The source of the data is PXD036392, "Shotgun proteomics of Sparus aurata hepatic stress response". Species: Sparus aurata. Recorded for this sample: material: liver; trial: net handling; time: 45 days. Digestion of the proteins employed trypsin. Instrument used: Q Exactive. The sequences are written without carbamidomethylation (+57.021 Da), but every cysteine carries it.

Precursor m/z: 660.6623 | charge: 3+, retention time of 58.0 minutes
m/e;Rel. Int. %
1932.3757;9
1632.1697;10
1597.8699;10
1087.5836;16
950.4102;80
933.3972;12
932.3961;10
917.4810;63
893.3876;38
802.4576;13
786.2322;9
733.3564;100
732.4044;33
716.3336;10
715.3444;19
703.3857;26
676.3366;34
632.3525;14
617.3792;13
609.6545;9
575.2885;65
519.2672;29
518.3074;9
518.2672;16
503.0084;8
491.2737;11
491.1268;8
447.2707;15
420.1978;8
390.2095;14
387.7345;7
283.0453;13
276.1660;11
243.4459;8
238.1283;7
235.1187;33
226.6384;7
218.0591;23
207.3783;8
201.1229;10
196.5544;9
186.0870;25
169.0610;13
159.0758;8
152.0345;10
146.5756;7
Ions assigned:
276.1660: y2 +TR
390.2095: y3 +N
518.2672: y4 +Q
575.2885: y5 +G
676.3366: y6 +T
733.3564: y7 +G
893.3876: y8 +C
950.4102: y9 +G
186.0870: b2 +GQ
420.1978: b4 +PH
519.2672: b5 +V
632.3525: b6 +L
703.3857: b7 +A
802.4576: b8 +V
917.4810: b9 +D
1087.5836: b11 +LG
715.3444: y7-H2O
716.3336: y7-NH3
932.3961: y9-H2O
169.0610: b2-NH3
491.2737: a5
159.0758: internal GT
218.0591: internal GC
235.1187: internal PH
447.2707: internal PHVL
518.3074: internal PHVLA
617.3792: internal PHVLAV
Assignment: GQPHVLAVDLGCGTGQNTR
Match confidence: almost certain
Alternatives: none close
Formula: C81H134N28O28S | Error: +0.4 ppm | Intensity explained: 79% | Bonds covered: 15 of 18 | Protein: Zgc:162396 (zgc:162396, A0A671VYS5) | Position in protein: 39-57 | Organism: Sparus aurata | Precursor neutral mass: 1978.965 Da | Residues the ladder does not order: G1-Q2, P3-H4, T18-R19